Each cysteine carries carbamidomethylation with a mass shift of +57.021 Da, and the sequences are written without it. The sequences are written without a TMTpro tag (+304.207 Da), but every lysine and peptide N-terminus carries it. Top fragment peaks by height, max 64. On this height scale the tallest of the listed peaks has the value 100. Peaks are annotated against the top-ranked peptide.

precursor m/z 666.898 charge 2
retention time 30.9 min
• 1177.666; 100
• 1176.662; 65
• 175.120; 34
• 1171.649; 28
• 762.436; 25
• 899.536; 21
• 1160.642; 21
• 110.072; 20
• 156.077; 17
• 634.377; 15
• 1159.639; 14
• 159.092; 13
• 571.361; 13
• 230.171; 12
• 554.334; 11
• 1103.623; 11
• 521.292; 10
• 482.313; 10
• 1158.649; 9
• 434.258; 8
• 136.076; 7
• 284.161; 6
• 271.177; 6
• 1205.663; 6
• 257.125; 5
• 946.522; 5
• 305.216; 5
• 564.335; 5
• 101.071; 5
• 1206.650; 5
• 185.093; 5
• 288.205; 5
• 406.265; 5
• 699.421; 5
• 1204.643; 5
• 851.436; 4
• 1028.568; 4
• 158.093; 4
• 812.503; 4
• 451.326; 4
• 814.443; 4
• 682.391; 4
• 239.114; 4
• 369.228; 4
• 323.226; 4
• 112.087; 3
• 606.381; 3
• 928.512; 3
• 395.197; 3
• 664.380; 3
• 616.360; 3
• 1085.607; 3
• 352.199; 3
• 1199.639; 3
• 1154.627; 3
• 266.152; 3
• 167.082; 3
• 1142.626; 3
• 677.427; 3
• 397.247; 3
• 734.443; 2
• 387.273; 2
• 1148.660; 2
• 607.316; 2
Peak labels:
- y1 +R, 175.120
- y2 +L, 288.205
- y3 +V, 387.273
- y5 +PS, 571.361
- y6 +Q, 699.421
- y7 +I, 812.503
- y8 +S, 899.536
- b1 +E, 434.258
- b2 +S, 521.292
- b3 +I, 634.377
- b4 +Q, 762.436
- b6 +PS, 946.522
- y1-NH3, 158.093
- y2-NH3, 271.177
- y5-NH3, 554.334
- y6-NH3, 682.391
- b3-H2O, 616.360
- b6-H2O, 928.512
- b7-NH3, 1028.568
- a1, 406.265
- a3, 606.381
- a4, 734.443
- int PSV-H2O, 266.152
- int PSV, 284.161
- int PSVL, 397.247
- imm Q, 101.071
- imm R-NH3, 112.087
- whole tag, 305.216
Top hit: ESIQPSVLR (0.99)
Modified residues: only the fixed ones; Calculated monoisotopic mass: 1331.7734 Da; Intensity explained: 35%; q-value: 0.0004; Species: Mus musculus; Measured neutral mass: 1331.781 Da; Stretches of unproven order: P5-S6

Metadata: The sample was sourced from Mus musculus. The sample: material: medial prefrontal cortex. Protein digestion was performed with trypsin. These spectra were measured on Orbitrap Fusion Lumos.